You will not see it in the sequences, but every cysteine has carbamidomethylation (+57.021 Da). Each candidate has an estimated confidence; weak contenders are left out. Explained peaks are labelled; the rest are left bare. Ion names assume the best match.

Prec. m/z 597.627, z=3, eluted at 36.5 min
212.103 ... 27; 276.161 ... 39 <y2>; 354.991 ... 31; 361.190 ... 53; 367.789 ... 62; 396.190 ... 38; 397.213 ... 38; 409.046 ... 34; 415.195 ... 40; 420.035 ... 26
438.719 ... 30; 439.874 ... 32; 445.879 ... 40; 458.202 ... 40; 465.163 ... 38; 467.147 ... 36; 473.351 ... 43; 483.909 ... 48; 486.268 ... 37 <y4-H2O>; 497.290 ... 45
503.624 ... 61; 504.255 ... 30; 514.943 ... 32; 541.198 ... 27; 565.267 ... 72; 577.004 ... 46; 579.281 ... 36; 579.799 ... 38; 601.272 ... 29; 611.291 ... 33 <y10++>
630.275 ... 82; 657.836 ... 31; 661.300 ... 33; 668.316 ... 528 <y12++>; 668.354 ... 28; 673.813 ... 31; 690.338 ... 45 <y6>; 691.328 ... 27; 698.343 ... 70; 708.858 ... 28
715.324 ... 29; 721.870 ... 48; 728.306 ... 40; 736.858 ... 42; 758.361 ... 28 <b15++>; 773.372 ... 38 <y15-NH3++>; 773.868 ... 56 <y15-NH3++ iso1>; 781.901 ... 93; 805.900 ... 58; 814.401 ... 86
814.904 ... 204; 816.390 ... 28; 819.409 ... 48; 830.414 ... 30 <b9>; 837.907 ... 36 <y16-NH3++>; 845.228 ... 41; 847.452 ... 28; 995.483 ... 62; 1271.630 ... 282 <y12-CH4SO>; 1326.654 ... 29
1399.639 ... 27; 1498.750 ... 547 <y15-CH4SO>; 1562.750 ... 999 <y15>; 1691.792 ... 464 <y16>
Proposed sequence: VEGGLGGM(ox)LDRADVETR
Conf.: 90%
Modified residues: oxidation on M8 | Theoretical neutral mass: 1789.8629 Da | Explained intensity: 58% | Bonds covered: 7 of 16 | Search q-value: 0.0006

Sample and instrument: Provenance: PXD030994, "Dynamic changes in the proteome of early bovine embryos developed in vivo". This sample is of Bos taurus origin. The protease here was trypsin. Instrument: timsTOF Pro.